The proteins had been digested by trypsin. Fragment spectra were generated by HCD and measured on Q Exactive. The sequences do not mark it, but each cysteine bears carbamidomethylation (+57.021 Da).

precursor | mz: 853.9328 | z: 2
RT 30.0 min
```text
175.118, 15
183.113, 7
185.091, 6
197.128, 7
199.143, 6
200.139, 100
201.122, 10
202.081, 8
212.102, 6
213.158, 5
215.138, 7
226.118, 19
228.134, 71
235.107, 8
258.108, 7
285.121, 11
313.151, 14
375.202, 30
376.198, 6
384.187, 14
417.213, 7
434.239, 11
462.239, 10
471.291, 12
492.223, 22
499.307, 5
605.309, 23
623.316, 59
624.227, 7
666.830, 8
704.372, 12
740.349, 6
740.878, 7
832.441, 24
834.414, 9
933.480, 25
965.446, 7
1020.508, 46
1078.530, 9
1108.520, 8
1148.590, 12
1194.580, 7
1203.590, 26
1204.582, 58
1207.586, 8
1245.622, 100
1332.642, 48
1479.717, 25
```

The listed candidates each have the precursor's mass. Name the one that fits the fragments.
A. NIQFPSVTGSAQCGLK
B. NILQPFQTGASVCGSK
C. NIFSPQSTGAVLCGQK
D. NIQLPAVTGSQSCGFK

Answer: C (NIFSPQSTGAVLCGQK).

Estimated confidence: 99%
Matched peaks:
  185.091 SP internal
  200.139 a2
  213.158 VL internal
  226.118 PQ internal
  228.134 b2
  235.107 FS internal
  313.151 SPQ internal
  375.202 b3
  434.239 a4
  462.239 b4
  492.223 y4
  605.309 y5
  623.316 y12 2+
  666.830 y13 2+
  704.372 y6
  832.441 y8
  933.480 y9
  1020.508 y10
  1148.590 y11
  1245.622 y12
  1332.642 y13
  1479.717 y14